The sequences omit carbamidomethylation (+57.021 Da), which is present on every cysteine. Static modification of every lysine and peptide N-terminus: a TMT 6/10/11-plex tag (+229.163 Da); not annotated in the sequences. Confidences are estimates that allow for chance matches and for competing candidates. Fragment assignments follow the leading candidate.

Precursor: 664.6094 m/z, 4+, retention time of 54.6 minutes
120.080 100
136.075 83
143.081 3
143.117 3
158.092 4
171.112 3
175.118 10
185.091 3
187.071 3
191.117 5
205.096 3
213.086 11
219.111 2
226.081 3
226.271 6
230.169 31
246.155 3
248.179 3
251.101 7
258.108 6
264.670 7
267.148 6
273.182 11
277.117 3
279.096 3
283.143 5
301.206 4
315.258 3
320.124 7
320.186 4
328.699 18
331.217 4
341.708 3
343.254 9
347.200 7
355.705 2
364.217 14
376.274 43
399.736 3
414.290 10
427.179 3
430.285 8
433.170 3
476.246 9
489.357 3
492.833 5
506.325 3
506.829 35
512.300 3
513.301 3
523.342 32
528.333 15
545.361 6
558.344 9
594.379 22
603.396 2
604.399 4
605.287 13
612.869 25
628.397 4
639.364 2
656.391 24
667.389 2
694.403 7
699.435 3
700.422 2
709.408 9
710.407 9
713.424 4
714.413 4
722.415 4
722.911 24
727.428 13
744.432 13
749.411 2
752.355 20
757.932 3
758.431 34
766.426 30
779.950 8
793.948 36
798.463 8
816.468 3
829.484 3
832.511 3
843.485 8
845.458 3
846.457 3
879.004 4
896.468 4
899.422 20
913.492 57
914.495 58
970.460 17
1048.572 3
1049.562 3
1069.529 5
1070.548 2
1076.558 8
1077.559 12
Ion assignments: [(120.080, "immonium F"), (136.075, "immonium Y"), (793.948, "b11++"), (506.829, "b5++"), (758.431, "b10++"), (230.169, "whole tag"), (612.869, "b7++"), (722.911, "b9++"), (752.355, "y6"), (899.422, "y7"), (970.460, "y8"), (605.287, "y5"), (213.086, "int(PD)"), (175.118, "y1"), (476.246, "y4"), (558.344, "b3"), (843.485, "b12++"), (430.285, "b2"), (694.403, "b8++"), (347.200, "y3"), (251.101, "int(DY-CO)"), (191.117, "int(AF-CO)"), (1069.529, "y9"), (879.004, "b13++"), (331.217, "b1"), (158.092, "y1-NH3"), (171.112, "int(AV)"), (277.117, "int(FE)"), (143.117, "int(AV-CO)"), (185.091, "int(PD-CO)"), (143.081, "int(AA)"), (279.096, "int(DY)"), (246.155, "y2"), (433.170, "int(PDYG)"), (219.111, "int(AF)")]
Assignment: TVQPKPDYGAAVAFFEETAR
Assignment confidence: 0.99
Could also be: none found
Modified residues: only the fixed ones
Molecular formula: C116[13C]8H189N27[15N]2O35
Calculated monoisotopic mass: 2654.4110 Da
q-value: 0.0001
Protein's organism: Homo sapiens
Neutral mass: 2654.408 Da

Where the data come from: Species of origin: Homo sapiens. Conditions of this sample: strain: SaOS-2; material: osteosarcoma cells; tmt mix: MST4 overexpression and empty vector control, three replicates each. Proteolytic enzyme: trypsin. Fragmentation was carried out by HCD, with Orbitrap Fusion as the instrument.